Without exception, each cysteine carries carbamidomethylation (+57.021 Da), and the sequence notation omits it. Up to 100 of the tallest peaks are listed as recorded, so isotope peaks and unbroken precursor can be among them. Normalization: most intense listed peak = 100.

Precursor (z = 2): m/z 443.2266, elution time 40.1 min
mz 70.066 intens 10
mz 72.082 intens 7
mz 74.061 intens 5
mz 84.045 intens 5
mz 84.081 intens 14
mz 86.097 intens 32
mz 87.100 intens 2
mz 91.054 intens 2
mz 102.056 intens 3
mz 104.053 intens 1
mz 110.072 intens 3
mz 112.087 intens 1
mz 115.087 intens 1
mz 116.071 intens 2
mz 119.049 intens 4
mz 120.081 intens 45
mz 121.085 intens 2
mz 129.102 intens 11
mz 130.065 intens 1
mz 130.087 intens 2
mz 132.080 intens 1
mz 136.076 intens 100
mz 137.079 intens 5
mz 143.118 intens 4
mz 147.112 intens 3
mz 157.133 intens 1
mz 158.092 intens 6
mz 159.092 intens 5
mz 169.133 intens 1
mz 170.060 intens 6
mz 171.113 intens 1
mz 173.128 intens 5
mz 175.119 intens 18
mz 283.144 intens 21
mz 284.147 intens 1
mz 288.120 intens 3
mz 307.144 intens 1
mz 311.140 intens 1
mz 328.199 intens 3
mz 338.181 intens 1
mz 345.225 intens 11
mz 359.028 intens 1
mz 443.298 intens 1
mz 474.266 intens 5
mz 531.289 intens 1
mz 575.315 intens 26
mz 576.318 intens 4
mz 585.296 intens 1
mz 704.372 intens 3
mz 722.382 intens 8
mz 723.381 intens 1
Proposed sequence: YFTEGIR
Match probability: 99%
Mods: none
Elemental formula: C41H60N10O12
Calculated mass: 884.4392 Da
Bonds covered: 5 of 6
Order not shown by the fragments: G5-I6
Annotated peaks: imm T 74.061, imm E-H2O 84.045, imm L/I 86.097, imm L/I isotope 87.100, imm E 102.056, imm R-NH3 112.087, imm F 120.081, imm F isotope 121.085, imm Y 136.076, imm Y isotope 137.079, internal GI-CO 143.118, y1-NH3 158.092, internal GI 171.113, y1 175.119, a2 283.144, a2 isotope 284.147, internal TEG 288.120, b2 311.140, y3-NH3 328.199, y3 345.225, y4 474.266, y5 575.315, y5 isotope 576.318, y6-H2O 704.372, y6 722.382, y6 isotope 723.381

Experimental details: organism=Arabidopsis thaliana. Recorded for this sample: strain: Col-0; material: roots; treatment: naphthyl acetic acid; dose: 5 µM; time: 3 days after treatment (17 days growth); medium: 0.3x Murashige and Skoog, 1% sucrose, liquid; extract: anti-GFP co-immunoprecipitation of crosslinked microsomes. Proteins were cut into peptides with trypsin. The instrument was Q Exactive.